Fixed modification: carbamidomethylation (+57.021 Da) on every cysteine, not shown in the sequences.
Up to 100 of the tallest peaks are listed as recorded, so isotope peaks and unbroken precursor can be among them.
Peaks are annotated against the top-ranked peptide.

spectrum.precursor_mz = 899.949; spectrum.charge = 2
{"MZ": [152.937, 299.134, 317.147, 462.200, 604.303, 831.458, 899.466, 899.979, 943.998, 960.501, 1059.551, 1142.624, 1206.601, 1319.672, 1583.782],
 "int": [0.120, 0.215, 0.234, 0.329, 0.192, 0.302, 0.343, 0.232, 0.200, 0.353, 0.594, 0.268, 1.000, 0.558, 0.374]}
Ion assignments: 831.458 y7 | 960.501 y8 +E | 1059.551 y9 +V | 1206.601 y10 +M[Oxidation] | 1319.672 y11 +L | 1583.782 y13 +TY | 317.147 b3 +SQT | 299.134 b3-H2O | 462.200 b4-H2O
Likeliest peptide: SQTYLM[Oxidation]VENLDTQLK (prob. 0.99)
Elemental formula: C77H127N19O28S
Explained intensity: 75%
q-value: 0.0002
Taxon: Drosophila melanogaster
Measured neutral mass: 1797.883 Da
Residues whose order the peaks leave open: S1-Q2, N9-K15

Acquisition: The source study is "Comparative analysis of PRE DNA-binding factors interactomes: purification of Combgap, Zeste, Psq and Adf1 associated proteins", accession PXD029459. The origin of the sample is Drosophila melanogaster. The sample: strain: S2 cells; material: nuclear extract; extract: immunoprecipitation eluate. The peptides result from digestion with trypsin. Instrument = Orbitrap Fusion Lumos.